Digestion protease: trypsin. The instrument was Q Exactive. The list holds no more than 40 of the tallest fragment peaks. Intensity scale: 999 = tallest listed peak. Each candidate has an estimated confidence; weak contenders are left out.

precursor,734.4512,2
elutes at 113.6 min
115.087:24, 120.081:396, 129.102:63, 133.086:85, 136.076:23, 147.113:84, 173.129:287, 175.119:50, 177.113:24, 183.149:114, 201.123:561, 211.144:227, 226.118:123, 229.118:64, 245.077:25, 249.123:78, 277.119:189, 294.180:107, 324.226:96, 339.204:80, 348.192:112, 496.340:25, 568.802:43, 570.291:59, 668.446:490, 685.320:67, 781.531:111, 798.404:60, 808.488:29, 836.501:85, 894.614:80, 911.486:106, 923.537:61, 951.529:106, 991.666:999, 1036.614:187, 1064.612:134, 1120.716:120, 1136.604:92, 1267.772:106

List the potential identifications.
SIFEPLLPLILGR 99%

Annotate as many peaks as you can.
imm(F) (120.08) | a2 (173.13) | y1 (175.12) | internal PL-CO (183.15) | b2 (201.12) | internal PL (211.14) | internal FE-CO (249.12) | internal FE (277.12) | internal PLL (324.23) | b3 (348.19) | y9^2 (496.34) | y6 (668.45) | y7 (781.53) | y8 (894.61) | y9 (991.67) | y10 (1120.72) | y11 (1267.77)

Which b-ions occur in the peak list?
b2 and b3.

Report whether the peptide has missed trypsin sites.
There are none.